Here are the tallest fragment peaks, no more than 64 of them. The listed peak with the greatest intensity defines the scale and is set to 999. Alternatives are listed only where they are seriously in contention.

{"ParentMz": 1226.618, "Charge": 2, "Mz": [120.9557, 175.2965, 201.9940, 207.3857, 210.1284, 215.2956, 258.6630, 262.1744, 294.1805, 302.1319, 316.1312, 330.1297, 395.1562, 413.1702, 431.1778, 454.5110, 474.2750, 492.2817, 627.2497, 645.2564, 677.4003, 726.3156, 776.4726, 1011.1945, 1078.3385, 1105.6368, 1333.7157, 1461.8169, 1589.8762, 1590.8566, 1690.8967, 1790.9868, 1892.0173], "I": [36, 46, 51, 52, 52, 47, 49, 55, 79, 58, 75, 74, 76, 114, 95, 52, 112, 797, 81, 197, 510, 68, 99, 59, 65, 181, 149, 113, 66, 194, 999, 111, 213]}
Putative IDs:
1. EAETMTVTEQNLSELVGKPTFK | 0.90
Modified residues: none; Molecular formula: C106H174N26O38S; Calculated monoisotopic mass: 2451.2203 Da; Matched intensity: 67%; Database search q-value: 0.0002; Residues whose order the peaks leave open: E1-E3, M5-V7, E9-L12, S13-L15, G17-K18, P19-T20, F21-K22
Peak labels:
294.18: y2
302.13: a3
330.13: b3
413.17: b4-H2O
431.18: b4
474.28: y4-H2O
492.28: y4
645.26: b6-H2O
677.40: y6
776.47: y7
1105.64: y10
1589.88: y14
1690.90: y15

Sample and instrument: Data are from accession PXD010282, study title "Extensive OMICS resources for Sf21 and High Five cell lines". Organisms in this study: Spodoptera frugiperda and Trichoplusia ni. The sample: strain: High Five; material: cells; extract: tryptic peptides, high pH reversed-phase prefractionated; method: MaxQuant Andromeda peak list, HCD FTMS. Digestion of the proteins employed trypsin. Peaks come from MaxQuant's processed lists, in which most multiply charged fragments are given as 1+.